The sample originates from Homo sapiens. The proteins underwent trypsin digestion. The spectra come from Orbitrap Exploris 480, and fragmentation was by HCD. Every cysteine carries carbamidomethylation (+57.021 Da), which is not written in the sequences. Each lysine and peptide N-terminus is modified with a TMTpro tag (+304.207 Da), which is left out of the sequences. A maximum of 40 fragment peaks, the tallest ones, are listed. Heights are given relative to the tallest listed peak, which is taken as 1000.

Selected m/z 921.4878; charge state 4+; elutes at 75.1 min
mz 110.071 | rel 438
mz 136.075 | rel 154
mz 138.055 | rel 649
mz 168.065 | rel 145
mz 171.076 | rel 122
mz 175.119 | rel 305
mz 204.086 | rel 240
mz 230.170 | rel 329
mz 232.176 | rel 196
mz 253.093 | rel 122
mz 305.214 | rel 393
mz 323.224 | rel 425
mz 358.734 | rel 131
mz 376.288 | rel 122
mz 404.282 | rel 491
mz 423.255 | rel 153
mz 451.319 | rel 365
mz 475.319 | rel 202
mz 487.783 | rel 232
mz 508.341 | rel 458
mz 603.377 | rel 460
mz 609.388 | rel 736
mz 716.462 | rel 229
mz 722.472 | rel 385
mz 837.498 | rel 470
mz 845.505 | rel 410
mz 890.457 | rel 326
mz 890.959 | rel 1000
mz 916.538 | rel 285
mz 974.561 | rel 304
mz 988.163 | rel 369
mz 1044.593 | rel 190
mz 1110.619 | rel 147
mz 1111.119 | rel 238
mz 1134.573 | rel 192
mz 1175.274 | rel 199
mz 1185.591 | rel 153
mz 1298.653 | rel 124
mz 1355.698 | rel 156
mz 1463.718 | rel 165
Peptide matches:
- VAQLEAQCQ[Deamidated]EPCKDTVQIHDITGK at M+1 | toss-up, 60%
- VAQLEAQCQEPCKDTVQ[Deamidated]IHDITGK at M+1 | long shot, 25%
Organism: Homo sapiens
Measured neutral mass: 3681.922 Da (M+1 peak)
Fragment annotation under the best match:
609.39  y3
404.28  b1
837.50  y5
603.38  b3
508.34  y2
110.07  immonium H
845.51  b5
305.21  tag ion
722.47  y4
451.32  y1
974.56  y6
916.54  b6
1111.12  y14++ isotope
487.78  y6++
716.46  b4
475.32  b2
1044.59  b7
1110.62  y14++
253.09  int(HD)
376.29  a1